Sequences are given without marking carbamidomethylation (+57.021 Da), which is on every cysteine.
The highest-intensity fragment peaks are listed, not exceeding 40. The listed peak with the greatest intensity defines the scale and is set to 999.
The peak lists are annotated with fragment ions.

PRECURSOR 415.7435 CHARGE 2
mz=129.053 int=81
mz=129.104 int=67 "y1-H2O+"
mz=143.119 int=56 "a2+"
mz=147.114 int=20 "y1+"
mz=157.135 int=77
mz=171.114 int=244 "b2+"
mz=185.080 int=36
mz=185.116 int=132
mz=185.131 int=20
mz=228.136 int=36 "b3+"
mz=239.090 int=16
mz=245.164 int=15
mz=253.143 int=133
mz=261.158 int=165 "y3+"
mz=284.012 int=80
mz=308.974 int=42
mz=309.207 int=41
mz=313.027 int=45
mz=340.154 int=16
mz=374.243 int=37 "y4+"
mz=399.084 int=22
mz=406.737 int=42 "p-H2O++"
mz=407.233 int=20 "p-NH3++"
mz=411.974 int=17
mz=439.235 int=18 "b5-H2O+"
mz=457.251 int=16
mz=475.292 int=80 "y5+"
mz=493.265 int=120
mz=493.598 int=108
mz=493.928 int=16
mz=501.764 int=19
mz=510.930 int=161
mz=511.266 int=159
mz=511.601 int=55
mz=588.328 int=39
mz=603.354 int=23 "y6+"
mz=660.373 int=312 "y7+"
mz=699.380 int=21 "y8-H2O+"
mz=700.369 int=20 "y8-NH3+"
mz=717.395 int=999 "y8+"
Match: IGGQTIGGK
Confidence: secure, 99%
Calculated monoisotopic mass: 829.4658 Da | Protein match: Ras-related protein Rab-28 (RAB28, P51157) | Location: 69-77 | Neutral mass: 829.472 Da | Residues the ladder does not order: none

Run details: Sampled organism(s): Homo sapiens. Ions fragmented via HCD.